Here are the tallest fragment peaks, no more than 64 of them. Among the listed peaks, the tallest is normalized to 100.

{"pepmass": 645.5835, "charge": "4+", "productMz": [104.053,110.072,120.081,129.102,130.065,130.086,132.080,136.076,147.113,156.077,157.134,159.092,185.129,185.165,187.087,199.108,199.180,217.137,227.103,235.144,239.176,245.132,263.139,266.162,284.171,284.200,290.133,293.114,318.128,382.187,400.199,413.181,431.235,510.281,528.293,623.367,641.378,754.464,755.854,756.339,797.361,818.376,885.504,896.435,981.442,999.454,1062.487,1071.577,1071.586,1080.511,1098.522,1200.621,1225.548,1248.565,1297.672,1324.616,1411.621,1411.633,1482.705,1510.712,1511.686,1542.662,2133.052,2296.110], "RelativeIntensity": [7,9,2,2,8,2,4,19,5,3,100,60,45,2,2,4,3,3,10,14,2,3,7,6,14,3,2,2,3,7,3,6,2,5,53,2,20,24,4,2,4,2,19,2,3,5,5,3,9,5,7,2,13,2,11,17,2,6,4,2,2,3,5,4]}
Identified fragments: 147.113 -> y1 +K, 284.171 -> y2 +H, 431.235 -> y3 +F, 528.293 -> y4 +P, 641.378 -> y5 +L, 754.464 -> y6 +L, 885.504 -> y7 +M, 1071.577 -> y8 +W, 1200.621 -> y9 +E, 1297.672 -> y10 +P, 2133.052 -> y18, 185.129 -> b2 +AI, 284.200 -> b3 +V, 129.102 -> y1-H2O, 130.086 -> y1-NH3, 266.162 -> y2-H2O, 510.281 -> y4-H2O, 157.134 -> a2, 199.108 -> internal TP, 217.137 -> internal ML-CO, 227.103 -> internal PE, 235.144 -> internal VY-CO, 245.132 -> internal ML, 263.139 -> internal VY, 290.133 -> internal WM-CO, 293.114 -> internal YE, 318.128 -> internal WM, 382.187 -> internal PFH, 413.181 -> internal PEW, 104.053 -> immonium M, 110.072 -> immonium H, 120.081 -> immonium F, 136.076 -> immonium Y, 159.092 -> immonium W
Hits:
- AIVYENGPHVTTPEWMLLPFHK	99%
Molecular formula: C122H179N29O31S; Calculated mass: 2578.3043 Da; Precursor error: +0.2 ppm; Matched intensity: 78%; Cleavages seen: 13 of 21; Protein match: Aerobic glycerol-3-phosphate dehydrogenase (glpD, P18158); Protein's organism: Bacillus subtilis; Observed mass: 2578.305 Da; Stretches of unproven order: A1-I2, E5-T12

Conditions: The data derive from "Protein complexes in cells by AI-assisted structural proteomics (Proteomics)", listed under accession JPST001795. Sampled organism(s): Bacillus subtilis subsp. subtilis str. 168. Experimental condition: strain: 168. Digestion of the proteins employed trypsin. Spectra from Q Exactive.